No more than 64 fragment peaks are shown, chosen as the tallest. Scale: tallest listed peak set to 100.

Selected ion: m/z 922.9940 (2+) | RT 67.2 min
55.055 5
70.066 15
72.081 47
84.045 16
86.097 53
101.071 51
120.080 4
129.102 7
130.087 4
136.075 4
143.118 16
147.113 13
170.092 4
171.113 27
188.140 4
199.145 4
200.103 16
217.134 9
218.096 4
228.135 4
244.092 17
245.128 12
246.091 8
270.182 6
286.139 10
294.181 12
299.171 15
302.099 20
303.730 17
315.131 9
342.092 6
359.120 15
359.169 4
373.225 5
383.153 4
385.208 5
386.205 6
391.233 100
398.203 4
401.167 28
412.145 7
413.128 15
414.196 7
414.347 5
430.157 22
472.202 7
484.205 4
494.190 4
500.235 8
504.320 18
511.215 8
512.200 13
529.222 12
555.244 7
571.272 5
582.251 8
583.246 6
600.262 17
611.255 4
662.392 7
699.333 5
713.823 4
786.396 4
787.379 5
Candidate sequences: {"VAQDDAVVSAVQSALPFK": "secure"}
PTMs: none | Calculated mass: 1843.9680 Da | Precursor mass error: +3.0 ppm | Share of listed intensity explained: 82% | Source protein: Capsular polysaccharide biosynthesis protein YveK (YveK) (R53137_KAKDMLNK_00472, A0ABM9MQW3) | Residues: 78-95 | Measured neutral mass: 1843.973 Da | Order taken from the database: V1-A2, V8-Q12, S13-A14
Ions assigned: 70.07: imm P, 72.08: imm V, 84.05: imm Q-NH3, 86.10: imm L/I, 101.07: imm Q, 120.08: imm F, 129.10: y1-H2O, 130.09: y1-NH3, 143.12: a2, 147.11: y1, 171.11: b2, 199.15: internal VV, 200.10: internal AQ, 217.13: internal PF-CO, 228.14: internal VQ, 244.09: internal QD, 245.13: internal PF, 270.18: internal AVV, 286.14: internal DAV, 294.18: y2, 299.17: b3, 302.10: internal DDA, 315.13: internal AQD, 359.12: internal QDD, 373.23: y3-H2O, 385.21: internal DAVV, 386.21: a4, 391.23: y3, 401.17: internal DDAV, 414.20: b4, 430.16: internal AQDD, 504.32: y4, 511.22: b5-H2O, 512.20: b5-NH3, 529.22: b5, 582.25: b6-H2O, 600.26: b6, 662.39: y6, 699.33: b7

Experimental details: Taxonomy: Fructobacillus tropaeoli. Conditions of this sample: strain: CRL 2034; material: cell-free extract; medium: MRSf; time: 24 h growth; extract: size-exclusion chromatography selenium peak fraction, trypsin digest. Proteins were cut into peptides with trypsin. Instrument: Q Exactive HF; fragmentation: HCD.